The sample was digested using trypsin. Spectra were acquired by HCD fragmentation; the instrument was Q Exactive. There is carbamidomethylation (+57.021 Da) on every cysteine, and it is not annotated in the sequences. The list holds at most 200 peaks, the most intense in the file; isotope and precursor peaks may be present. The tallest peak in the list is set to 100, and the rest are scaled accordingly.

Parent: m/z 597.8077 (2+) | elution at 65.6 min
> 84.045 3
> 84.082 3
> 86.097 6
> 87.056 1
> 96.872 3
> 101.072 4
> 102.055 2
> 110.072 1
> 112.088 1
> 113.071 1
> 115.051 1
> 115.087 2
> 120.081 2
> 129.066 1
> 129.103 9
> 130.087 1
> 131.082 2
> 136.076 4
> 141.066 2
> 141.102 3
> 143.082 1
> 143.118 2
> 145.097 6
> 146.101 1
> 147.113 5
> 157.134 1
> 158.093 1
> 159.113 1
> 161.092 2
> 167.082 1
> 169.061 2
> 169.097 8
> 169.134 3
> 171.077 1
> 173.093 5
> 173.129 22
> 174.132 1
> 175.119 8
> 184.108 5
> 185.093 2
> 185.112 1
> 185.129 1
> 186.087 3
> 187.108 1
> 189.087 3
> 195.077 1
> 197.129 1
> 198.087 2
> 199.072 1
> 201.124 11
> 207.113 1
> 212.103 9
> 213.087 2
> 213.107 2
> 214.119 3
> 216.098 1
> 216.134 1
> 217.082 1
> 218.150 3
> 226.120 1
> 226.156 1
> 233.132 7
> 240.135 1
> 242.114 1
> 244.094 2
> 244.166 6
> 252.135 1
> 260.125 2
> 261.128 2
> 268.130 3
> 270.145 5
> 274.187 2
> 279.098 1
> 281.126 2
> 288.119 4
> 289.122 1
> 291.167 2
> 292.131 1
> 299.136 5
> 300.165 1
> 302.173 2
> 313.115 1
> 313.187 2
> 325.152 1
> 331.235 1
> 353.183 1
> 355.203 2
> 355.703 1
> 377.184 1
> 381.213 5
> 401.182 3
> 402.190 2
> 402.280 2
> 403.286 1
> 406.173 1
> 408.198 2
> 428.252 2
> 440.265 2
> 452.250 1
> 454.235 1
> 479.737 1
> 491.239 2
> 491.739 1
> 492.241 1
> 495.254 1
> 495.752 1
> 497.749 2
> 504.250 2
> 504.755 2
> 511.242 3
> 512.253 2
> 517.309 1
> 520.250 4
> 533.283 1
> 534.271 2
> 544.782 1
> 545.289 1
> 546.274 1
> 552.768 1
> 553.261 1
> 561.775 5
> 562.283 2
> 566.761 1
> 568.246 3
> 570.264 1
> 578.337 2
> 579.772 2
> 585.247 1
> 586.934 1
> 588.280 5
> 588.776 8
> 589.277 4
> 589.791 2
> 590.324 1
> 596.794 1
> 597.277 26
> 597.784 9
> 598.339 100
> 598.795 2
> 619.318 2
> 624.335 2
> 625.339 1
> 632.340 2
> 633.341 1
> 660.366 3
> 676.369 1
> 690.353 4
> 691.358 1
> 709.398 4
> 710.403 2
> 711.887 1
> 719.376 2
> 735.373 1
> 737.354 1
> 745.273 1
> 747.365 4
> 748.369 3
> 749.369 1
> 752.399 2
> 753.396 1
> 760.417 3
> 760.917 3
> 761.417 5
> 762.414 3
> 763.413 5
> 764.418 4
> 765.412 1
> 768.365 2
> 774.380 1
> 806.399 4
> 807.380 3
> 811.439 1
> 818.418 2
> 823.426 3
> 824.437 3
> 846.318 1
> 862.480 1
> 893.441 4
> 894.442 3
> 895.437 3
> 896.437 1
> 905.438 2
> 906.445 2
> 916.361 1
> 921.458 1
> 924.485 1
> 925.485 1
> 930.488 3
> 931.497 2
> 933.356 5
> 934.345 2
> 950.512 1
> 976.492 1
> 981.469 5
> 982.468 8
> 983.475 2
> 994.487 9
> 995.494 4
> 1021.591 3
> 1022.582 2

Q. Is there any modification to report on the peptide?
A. Yes (oxidation on M7).

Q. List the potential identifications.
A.
1. TVTSSGM(+15.99)TGLPK, probability 99%

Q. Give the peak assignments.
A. a2 at 173.129, b2 at 201.124, y1-H2O at 129.103, y10 at 994.487, Imm-L/I at 86.097, y2 at 244.166, y1 at 147.113, y9 at 893.441, y10 isotope at 995.494, Imm-K-NH3 at 84.082, y9 isotope at 894.442, y10-CH4SO at 930.488, y7 at 719.376, y10++ at 497.749, b3 at 302.173, y10-CH4SO isotope at 931.497, y2-H2O at 226.156, a2 isotope at 174.132, y1-NH3 at 130.087

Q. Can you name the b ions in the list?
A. b2 and b3.

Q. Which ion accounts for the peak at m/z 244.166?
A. The ion y2 gives the peak at m/z 244.166; it corresponds to the last 2 residues (PK), charge 1+.